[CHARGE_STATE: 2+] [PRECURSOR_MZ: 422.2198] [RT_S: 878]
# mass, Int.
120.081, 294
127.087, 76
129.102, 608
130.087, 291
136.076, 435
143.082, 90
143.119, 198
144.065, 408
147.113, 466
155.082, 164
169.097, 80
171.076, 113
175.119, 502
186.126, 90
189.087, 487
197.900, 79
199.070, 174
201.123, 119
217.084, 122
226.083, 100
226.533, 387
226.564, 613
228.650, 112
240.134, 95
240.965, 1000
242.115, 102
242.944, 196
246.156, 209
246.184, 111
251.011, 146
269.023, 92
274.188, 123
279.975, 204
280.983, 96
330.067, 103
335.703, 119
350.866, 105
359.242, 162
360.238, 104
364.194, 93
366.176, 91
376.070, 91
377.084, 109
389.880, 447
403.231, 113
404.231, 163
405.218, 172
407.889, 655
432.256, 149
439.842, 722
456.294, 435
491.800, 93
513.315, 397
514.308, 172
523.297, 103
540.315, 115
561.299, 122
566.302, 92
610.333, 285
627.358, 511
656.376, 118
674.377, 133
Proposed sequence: DTNGPIAR
Est. probability: 99%
PTMs: none; Chemical formula: C34H58N12O13; Monoisotopic mass: 842.4246 Da; Error: +0.5 ppm; Bonds covered: 6 of 7; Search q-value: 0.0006; Order not fixed by the main ion series: D1-T2
Assigned peaks:
  175.119 y1
  246.156 y2
  359.242 y3
  456.294 y4
  228.650 y4^2+
  513.315 y5
  627.358 y6
  217.084 b2
  610.333 y6-17
  199.070 b2-18
  189.087 a2

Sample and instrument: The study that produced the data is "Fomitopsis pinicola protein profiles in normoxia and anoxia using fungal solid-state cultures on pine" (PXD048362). This sample is of Fomitopsis pinicola origin. Proteolysis: trypsin. Analysis was carried out on Orbitrap Exploris 480.